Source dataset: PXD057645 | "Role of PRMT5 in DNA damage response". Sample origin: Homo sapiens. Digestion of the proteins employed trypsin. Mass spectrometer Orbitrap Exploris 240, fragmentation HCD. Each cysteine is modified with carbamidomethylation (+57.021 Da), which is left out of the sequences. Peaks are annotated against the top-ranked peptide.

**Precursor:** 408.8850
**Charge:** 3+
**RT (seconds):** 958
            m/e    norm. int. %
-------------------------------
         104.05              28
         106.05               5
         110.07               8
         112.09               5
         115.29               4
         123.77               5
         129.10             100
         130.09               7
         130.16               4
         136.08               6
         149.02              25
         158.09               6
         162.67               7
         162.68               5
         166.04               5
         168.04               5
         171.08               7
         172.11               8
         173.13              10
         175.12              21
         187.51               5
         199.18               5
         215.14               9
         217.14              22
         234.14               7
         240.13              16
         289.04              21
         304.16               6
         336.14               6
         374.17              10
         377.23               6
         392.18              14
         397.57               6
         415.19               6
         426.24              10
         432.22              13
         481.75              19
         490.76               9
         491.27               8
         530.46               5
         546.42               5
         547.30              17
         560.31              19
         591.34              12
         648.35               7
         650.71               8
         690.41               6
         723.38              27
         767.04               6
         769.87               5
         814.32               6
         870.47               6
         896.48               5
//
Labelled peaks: 104.05 is M immonium; 112.09 is R-NH3 immonium; 136.08 is Y immonium; 158.09 is y1-NH3; 175.12 is y1; 217.14 is a2; 304.16 is y2; 374.17 is b3; 415.19 is y3-NH3; 426.24 is y6²⁺; 432.22 is y3; 481.75 is y7-H2O²⁺; 490.76 is y7²⁺; 547.30 is y8²⁺; 560.31 is y4; 723.38 is y5
What it could be: {"MLEKYKQER": "99%"}
PTMs: none
Chemical formula: C53H89N15O16S
Theoretical neutral mass: 1223.6332 Da
Error: -0.1 ppm
Share of listed intensity explained: 37%
Taxon: Homo sapiens